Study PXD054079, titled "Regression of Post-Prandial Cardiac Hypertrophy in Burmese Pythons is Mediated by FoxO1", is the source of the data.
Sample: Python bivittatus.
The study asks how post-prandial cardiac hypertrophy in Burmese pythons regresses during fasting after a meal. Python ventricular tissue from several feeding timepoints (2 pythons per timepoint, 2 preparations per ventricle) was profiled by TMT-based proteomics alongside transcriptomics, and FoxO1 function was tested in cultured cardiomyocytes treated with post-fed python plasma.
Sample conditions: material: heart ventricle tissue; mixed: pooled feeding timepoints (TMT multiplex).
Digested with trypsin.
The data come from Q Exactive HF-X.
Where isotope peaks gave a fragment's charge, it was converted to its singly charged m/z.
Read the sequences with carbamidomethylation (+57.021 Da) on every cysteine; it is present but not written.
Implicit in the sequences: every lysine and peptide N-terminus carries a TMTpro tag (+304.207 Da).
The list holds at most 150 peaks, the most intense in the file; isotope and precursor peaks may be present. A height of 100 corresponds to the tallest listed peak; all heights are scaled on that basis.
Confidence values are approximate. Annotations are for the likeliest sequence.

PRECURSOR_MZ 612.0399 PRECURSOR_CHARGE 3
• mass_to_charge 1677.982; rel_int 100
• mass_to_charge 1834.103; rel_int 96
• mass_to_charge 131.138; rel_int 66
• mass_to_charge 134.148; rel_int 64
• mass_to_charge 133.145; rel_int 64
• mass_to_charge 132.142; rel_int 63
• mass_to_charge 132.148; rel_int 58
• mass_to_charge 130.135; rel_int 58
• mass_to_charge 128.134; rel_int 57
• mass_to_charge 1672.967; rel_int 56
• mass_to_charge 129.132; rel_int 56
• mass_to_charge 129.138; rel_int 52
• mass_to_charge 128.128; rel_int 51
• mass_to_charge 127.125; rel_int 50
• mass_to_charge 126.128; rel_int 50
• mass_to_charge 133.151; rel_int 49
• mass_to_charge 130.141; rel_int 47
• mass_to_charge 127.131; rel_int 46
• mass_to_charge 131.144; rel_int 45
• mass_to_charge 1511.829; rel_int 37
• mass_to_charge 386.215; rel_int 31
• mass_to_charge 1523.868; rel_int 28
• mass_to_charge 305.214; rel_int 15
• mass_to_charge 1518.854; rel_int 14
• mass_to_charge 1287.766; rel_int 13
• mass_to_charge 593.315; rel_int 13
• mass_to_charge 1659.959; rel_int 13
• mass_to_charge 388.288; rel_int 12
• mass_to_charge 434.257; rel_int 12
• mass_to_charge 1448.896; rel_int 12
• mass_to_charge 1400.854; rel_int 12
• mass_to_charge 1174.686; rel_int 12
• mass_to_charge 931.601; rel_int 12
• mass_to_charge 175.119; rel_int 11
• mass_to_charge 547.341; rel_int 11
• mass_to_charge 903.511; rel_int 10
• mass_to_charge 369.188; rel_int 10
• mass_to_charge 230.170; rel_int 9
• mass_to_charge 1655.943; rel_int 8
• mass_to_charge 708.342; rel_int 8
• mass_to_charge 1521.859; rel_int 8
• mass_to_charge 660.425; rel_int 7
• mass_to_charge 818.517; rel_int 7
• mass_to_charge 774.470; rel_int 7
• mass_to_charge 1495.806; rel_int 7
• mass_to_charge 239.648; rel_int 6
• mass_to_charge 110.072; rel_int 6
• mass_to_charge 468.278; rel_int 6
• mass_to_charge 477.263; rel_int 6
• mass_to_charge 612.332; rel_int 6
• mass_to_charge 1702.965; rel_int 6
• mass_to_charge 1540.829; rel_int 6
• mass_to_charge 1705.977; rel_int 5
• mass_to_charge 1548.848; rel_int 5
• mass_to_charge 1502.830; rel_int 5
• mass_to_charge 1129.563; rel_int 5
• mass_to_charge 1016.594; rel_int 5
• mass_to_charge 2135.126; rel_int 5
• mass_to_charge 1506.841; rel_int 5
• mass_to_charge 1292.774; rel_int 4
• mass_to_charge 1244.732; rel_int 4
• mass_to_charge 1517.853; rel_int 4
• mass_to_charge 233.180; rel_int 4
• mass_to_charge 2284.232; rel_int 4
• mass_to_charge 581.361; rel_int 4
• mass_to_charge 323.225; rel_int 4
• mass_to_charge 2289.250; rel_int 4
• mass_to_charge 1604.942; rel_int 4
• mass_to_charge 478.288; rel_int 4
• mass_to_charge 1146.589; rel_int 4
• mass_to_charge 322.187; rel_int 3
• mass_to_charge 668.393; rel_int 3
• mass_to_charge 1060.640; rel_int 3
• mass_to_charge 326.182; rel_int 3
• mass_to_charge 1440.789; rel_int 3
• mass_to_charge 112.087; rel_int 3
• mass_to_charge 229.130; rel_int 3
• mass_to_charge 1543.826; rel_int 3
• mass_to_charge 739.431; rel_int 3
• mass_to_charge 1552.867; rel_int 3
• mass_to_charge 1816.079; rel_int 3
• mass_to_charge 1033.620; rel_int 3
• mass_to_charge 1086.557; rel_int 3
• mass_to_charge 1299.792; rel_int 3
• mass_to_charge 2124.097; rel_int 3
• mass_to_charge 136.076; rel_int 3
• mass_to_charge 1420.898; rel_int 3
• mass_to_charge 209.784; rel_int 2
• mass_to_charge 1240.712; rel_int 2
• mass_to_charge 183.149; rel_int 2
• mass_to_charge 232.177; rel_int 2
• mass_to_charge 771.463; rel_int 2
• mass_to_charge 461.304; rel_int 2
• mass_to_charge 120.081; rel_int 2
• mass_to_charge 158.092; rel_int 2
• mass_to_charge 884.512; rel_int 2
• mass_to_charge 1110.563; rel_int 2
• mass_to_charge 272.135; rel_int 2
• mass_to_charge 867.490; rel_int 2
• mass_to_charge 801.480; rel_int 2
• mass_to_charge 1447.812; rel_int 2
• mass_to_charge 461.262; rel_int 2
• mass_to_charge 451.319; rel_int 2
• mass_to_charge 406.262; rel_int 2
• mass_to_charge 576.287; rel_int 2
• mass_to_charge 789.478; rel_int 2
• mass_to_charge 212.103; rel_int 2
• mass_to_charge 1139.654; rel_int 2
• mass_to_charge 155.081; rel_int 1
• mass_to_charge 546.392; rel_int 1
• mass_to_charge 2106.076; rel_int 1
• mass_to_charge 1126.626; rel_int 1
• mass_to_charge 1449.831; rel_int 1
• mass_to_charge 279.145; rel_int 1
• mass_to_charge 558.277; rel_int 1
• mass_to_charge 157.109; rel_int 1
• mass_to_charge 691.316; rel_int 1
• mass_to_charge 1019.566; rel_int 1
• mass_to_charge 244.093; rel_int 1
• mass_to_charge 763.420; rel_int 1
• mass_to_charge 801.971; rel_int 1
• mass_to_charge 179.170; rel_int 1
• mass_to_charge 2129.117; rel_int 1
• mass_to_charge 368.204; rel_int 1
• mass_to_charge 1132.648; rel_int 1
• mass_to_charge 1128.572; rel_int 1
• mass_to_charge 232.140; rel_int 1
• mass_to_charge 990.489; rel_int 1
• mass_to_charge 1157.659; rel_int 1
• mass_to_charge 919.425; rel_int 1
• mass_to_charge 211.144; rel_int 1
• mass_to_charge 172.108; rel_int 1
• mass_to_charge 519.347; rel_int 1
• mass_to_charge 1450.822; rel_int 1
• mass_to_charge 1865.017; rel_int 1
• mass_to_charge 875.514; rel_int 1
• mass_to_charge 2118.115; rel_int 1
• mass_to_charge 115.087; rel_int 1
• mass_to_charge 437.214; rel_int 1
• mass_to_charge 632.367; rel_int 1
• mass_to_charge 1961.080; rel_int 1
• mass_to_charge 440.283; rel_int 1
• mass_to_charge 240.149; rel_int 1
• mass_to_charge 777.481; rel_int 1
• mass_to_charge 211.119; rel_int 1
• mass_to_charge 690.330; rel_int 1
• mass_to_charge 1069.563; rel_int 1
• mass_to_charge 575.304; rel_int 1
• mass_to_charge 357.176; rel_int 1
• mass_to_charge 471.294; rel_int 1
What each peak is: y(1)+ (175.119) | y(2)+ (232.140) | y(4)+ (386.215) | y(5)+ (818.517) | y(6)+ (931.601) | y(7)+ (1060.640) | y(8)+ (1174.686) | y(9)+ (1287.766) | y(10)+ (1400.854) | b(1)+ (434.257) | b(2)+ (547.341) | b(3)+ (660.425) | b(4)+ (774.470) | b(5)+ (903.511) | b(6)+ (1016.594) | b(7)+ (1448.896) | y(1)-H2O+ (157.109) | y(1)-NH3+ (158.092) | y(3)-NH3+ (272.135) | y(4)-H2O+ (368.204) | y(4)-NH3+ (369.188) | y(8)-NH3+ (1157.659) | a(1)+ (406.262) | a(2)+ (519.347) | a(5)+ (875.514) | a(7)+ (1420.898) | prec+ (1834.103) | internal PGG (212.103) | internal LNE (357.176) | internal NELK (789.478) | imm. R-NH3 (112.087) | cleaved tag (305.214) | reporter (126.128) | reporter (127.125) | reporter (127.131) | reporter (128.128) | reporter (128.134) | reporter (129.132) | reporter (129.138) | reporter (130.135) | reporter (130.141) | reporter (131.138) | reporter (131.144) | reporter (132.142) | reporter (132.148) | reporter (133.145) | reporter (133.151) | reporter (134.148)
Candidates:
1. ELLNELKPGGR (0.99)
PTMs: only the fixed ones | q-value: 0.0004 | Protein's organism: Python bivittatus | Measured neutral mass: 1833.098 Da